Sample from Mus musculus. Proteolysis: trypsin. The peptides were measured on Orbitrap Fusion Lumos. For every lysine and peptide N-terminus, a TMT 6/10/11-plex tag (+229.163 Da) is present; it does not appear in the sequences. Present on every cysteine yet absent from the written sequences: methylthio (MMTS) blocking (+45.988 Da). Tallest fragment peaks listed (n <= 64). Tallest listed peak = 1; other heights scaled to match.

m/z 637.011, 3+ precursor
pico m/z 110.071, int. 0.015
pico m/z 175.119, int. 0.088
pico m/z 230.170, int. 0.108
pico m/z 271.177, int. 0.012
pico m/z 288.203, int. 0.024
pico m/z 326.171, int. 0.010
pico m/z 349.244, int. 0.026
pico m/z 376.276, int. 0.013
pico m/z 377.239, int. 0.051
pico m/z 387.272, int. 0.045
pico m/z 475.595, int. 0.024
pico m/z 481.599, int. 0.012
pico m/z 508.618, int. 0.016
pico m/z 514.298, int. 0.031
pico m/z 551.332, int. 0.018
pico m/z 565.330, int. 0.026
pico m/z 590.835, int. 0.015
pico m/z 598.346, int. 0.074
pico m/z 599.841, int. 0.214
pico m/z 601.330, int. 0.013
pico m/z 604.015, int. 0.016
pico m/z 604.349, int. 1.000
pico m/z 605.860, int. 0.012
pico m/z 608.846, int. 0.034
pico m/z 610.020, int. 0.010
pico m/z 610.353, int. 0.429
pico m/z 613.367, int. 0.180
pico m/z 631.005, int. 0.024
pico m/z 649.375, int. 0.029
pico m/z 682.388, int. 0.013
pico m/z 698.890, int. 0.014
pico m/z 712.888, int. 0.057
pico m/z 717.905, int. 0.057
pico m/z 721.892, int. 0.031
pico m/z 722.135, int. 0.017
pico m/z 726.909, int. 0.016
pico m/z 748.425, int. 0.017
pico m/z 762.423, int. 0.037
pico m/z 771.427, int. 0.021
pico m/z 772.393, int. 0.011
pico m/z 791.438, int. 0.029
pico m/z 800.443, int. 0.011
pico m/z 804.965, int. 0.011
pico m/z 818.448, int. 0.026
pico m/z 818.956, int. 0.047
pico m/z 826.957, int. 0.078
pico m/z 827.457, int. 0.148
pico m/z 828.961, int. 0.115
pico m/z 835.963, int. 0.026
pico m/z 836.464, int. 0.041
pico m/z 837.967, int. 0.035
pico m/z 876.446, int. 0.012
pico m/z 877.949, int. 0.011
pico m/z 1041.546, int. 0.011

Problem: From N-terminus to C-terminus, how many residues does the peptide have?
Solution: Peptide length = 12 residues.

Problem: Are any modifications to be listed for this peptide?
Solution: Yes, this peptide has phosphorylation on S7.

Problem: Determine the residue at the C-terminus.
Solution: That is arginine (R).

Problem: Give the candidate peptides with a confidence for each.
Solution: FHSGNKS(ph)PEVLR
Confidence: almost certain
Other candidates: none close

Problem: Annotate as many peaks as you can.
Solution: parent-H3PO4^3+ 604.349, b7-H3PO4^2+ 599.841, y5 613.367, intact tag 230.170, y1 175.119, y11-H3PO4^2+ 717.905, b9-H3PO4^2+ 712.888, b1 377.239, y3 387.272, b10-H3PO4^2+ 762.423, b2 514.298, y10-H3PO4^2+ 649.375, b6^2+ 565.330, a1 349.244, y2 288.203, parent-H2O^3+ 631.005, immonium H 110.071, b3 601.330, y6-H3PO4 682.388, y9-H3PO4^2+ 605.860, y2-NH3 271.177, b5 772.393, internal PEV 326.171